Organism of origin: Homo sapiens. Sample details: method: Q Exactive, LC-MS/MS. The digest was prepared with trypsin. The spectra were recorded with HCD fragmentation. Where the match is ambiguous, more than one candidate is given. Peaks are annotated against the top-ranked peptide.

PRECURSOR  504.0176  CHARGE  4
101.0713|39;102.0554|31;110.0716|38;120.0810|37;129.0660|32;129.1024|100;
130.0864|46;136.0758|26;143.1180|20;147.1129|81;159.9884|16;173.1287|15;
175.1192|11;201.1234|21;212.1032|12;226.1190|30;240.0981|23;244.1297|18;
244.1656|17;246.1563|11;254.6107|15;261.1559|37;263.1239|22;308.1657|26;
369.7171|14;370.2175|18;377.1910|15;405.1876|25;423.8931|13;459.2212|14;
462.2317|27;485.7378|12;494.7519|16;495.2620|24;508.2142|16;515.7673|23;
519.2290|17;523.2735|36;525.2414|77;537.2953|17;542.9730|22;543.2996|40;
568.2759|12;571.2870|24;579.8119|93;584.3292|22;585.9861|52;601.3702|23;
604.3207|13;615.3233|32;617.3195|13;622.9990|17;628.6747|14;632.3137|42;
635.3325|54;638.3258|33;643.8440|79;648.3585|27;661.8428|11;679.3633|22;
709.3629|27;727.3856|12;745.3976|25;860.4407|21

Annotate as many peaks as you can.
{"147.11": "y(1)", "523.27": "y(8)++", "579.81": "y(9)++", "643.84": "y(10)++", "679.36": "y(11)++", "542.97": "y(13)+++", "585.99": "y(14)+++", "628.67": "y(15)+++", "129.10": "y(1)-H2O", "130.09": "y(1)-NH3", "635.33": "y(10)-NH3++", "240.10": "b(2)-H2O", "525.24": "b(4)-H2O", "263.12": "b(4)-H2O++", "638.33": "b(5)-H2O", "709.36": "b(6)-H2O", "102.06": "a(1)", "101.07": "immonium Q"}

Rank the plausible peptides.
EQERLAQLERAEQERK
Match confidence: 0.99
Runners-up: -

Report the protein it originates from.
Intersectin-1 (ITSN1, Q15811), residues 379 to 394.

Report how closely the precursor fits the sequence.
The theoretical value, m/z 504.0173, yields a relative error of +0.7 ppm.

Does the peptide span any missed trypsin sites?
3; cleavage was missed after R4, R10 and R15.